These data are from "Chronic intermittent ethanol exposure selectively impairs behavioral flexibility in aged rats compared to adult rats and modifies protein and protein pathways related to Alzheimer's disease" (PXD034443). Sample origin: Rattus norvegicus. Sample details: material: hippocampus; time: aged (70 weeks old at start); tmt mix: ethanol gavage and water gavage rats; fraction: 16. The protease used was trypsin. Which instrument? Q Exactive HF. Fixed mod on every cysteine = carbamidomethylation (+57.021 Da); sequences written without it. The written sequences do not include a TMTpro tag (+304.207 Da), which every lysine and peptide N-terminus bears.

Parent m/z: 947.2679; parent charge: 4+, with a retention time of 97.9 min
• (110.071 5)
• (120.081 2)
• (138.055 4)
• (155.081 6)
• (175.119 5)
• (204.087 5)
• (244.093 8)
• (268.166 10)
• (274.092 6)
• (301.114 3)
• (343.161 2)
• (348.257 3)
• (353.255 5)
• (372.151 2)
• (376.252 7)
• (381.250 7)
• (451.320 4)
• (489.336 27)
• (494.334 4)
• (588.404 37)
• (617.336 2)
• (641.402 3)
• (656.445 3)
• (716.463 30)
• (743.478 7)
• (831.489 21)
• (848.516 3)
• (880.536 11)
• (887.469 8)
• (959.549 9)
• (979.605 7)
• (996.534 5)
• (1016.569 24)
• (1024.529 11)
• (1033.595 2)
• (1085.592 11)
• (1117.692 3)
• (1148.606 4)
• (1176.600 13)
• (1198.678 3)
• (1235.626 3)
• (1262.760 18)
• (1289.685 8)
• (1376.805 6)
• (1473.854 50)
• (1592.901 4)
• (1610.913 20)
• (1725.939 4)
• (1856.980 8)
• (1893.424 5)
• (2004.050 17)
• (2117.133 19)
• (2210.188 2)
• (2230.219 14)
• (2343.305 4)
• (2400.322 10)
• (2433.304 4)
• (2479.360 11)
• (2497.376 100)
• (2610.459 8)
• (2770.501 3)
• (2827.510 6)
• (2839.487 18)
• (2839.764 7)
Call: AIVQDQGCLPGLILFMDHPNPSVVHSALLALR
P(correct): 99%
Chemical formula: C164[13C]7H278N44[15N]2O46S2 | Monoisotopic mass: 3785.0445 Da | Bond coverage: 25 of 31 | Measured neutral mass: 3785.042 Da | Residues the ladder does not order: P21-V23, A27-L31
Peaks accounted for: 110.071 = H immonium; 120.081 = F immonium; 155.081 = internal PG; 175.119 = y1; 244.093 = internal QD; 268.166 = internal LPG; 301.114 = internal DQG; 343.161 = internal VQD; 348.257 = a1; 372.151 = internal QDQ; 376.252 = b1; 381.250 = internal LPGL; 489.336 = b2; 494.334 = internal PGLIL; 588.404 = b3; 641.402 = internal PGLILF; 656.445 = y6; 716.463 = b4; 743.478 = y7; 831.489 = b5; 880.536 = y8; 959.549 = b6; 979.605 = y9; 1016.569 = b7; 1148.606 = a8; 1176.600 = b8; 1262.760 = y12; 1289.685 = b9; 1376.805 = y13; 1473.854 = y14; 1592.901 = y15-H2O; 1610.913 = y15; 1725.939 = y16; 1856.980 = y17; 2004.050 = y18; 2117.133 = y19; 2230.219 = y20; 2343.305 = y21; 2400.322 = y22; 2479.360 = y23-H2O; 2497.376 = y23; 2610.459 = y24; 2770.501 = y25; 2827.510 = y26